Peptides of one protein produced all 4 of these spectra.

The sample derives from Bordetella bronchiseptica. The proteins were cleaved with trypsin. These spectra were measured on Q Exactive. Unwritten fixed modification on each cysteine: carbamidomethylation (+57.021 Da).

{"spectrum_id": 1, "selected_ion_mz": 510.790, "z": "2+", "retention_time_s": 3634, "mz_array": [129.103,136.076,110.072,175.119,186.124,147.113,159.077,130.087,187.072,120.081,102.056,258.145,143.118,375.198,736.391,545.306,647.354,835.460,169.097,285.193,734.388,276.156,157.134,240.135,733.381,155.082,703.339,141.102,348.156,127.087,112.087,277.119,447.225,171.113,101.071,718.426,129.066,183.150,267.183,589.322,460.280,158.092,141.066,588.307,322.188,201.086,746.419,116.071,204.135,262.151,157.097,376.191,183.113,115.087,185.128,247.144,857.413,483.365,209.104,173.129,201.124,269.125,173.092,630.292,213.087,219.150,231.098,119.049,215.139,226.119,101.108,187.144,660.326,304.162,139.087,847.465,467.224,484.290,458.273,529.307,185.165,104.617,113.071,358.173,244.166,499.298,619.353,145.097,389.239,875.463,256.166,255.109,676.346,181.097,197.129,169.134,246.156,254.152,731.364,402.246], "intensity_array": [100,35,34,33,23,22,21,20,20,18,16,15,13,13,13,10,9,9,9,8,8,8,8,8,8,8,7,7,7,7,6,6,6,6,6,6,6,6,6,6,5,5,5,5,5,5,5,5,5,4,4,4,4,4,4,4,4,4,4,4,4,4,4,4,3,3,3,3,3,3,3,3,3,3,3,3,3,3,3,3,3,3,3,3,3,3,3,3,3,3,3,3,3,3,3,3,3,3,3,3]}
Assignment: GKVFEAIEK (99%)
Annotated peaks:
101.108	immonium K
102.056	immonium E
120.081	immonium F
129.103	y1-18
130.087	y1-17
147.113	y1
169.097	b2-17
186.124	b2
258.145	y2-18
267.183	b3-18
276.156	y2
285.193	b3
348.156	FEA internal
389.239	y3
447.225	VFEA internal
460.280	y4
589.322	y5
736.391	y6
835.460	y7

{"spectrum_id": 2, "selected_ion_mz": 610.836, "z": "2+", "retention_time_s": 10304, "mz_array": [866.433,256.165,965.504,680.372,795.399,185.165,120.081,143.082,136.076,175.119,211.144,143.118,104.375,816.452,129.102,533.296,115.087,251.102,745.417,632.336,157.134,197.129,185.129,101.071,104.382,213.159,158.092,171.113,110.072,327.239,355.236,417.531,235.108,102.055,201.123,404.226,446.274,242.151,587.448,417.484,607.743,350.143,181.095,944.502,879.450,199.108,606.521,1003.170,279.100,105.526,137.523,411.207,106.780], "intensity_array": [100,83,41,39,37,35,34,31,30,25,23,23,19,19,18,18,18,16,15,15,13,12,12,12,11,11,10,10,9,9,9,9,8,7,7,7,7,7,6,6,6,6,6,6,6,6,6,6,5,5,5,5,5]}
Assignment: AALVADFSGLTR (99%)
Annotated peaks:
115.087	a2
120.081	immonium F
143.082	b2
143.118	VA-28 internal
157.134	AL-28 internal
158.092	y1-17
171.113	VA internal
175.119	y1
185.129	AL internal
185.165	LV-28 internal
213.159	LV internal
235.108	FS internal
256.165	b3
327.239	a4
355.236	b4
446.274	y4
680.372	y6
795.399	y7
866.433	y8
965.504	y9

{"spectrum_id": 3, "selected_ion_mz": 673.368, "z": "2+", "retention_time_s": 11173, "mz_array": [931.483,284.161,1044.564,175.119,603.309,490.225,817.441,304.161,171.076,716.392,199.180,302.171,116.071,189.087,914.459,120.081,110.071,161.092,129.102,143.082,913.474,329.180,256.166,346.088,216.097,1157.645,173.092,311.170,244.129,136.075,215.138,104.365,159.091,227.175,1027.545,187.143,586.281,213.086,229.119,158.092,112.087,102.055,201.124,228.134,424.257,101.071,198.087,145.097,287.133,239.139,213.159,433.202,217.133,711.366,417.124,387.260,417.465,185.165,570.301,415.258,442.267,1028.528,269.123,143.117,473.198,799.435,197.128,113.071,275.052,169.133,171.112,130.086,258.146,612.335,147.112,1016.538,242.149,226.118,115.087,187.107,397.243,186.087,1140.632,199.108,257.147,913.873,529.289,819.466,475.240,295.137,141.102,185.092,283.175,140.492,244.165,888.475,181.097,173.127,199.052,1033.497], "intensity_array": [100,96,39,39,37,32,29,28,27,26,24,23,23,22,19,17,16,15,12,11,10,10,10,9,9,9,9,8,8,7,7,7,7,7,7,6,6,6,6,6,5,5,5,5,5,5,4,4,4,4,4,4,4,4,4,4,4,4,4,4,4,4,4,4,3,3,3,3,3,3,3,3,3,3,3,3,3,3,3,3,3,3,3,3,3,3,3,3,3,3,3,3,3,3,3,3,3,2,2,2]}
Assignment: STLINTLLGEER (99%)
Annotated peaks:
102.055	immonium E
112.087	immonium R-17
143.117	LG-28 internal
158.092	y1-17
161.092	a2
171.076	b2-18
171.112	LG internal
175.119	y1
187.143	TL-28 internal
189.087	b2
197.128	TL-18 internal
198.087	NT-18 internal
199.180	LI-28 internal
215.138	TL internal
216.097	NT internal
227.175	LI internal
228.134	IN internal
284.161	b3-18
287.133	y2-17
302.171	b3
304.161	y2
311.170	INT-18 internal
329.180	INT internal
387.260	a4
397.243	b4-18
415.258	b4
433.202	y3
442.267	TLIN internal
473.198	y4-17
490.225	y4
586.281	y5-17
603.309	y5
612.335	b6-18
716.392	y6
799.435	y7-18
817.441	y7
913.474	y8-18
914.459	y8-17
931.483	y8
1027.545	y9-17
1044.564	y9
1140.632	y10-17
1157.645	y10

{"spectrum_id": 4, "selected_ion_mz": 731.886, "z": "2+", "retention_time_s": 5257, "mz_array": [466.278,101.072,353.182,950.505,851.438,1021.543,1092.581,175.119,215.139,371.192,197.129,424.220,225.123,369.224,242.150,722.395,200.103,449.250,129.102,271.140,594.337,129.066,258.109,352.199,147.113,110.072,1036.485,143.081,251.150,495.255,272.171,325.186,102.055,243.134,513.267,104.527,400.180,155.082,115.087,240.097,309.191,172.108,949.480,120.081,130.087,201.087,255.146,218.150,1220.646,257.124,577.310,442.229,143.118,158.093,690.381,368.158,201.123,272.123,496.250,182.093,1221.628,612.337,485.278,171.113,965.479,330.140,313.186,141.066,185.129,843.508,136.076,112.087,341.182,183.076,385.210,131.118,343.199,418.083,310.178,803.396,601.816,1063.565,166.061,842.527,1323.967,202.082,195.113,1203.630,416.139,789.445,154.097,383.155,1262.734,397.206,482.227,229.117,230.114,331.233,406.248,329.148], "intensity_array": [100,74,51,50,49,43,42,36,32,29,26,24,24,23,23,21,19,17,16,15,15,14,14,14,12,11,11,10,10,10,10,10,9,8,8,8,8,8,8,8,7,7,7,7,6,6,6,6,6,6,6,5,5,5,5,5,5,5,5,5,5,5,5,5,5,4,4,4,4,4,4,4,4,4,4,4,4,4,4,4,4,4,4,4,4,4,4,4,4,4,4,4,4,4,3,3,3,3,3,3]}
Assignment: ELQAAVEQQPPPR (99%)
Annotated peaks:
101.072	immonium Q
102.055	a1
112.087	immonium R-17
115.087	AA-28 internal
143.081	AA internal
143.118	AV-28 internal
158.093	y1-17
171.113	AV internal
172.108	QA-28 internal
175.119	y1
195.113	PP internal
200.103	QA internal
201.123	VE-28 internal
215.139	a2
225.123	b2-18
229.117	VE internal
230.114	EQ-28 internal
240.097	EQ-18 internal
242.150	LQ internal
243.134	b2
255.146	y2-17
257.124	QQ internal
258.109	EQ internal
271.140	QAA internal
272.171	y2
313.186	LQA internal
343.199	a3
352.199	y3-17
353.182	b3-18
369.224	y3
371.192	b3
424.220	b4-18
442.229	b4
449.250	y4-17
466.278	y4
495.255	b5-18
513.267	b5
577.310	y5-17
594.337	y5
601.816	y11-18^2
612.337	b6
722.395	y6
851.438	y7
950.505	y8
1021.543	y9
1092.581	y10
1220.646	y11

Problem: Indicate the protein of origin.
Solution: GTPase Der (der, Q7WHN4).

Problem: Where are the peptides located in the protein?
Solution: AALVADFSGLTR (29-40), STLINTLLGEER (199-210), GKVFEAIEK (247-255), ELQAAVEQQPPPR (370-382).

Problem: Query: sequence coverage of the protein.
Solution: They account for 46 of the protein's 451 residues (10%).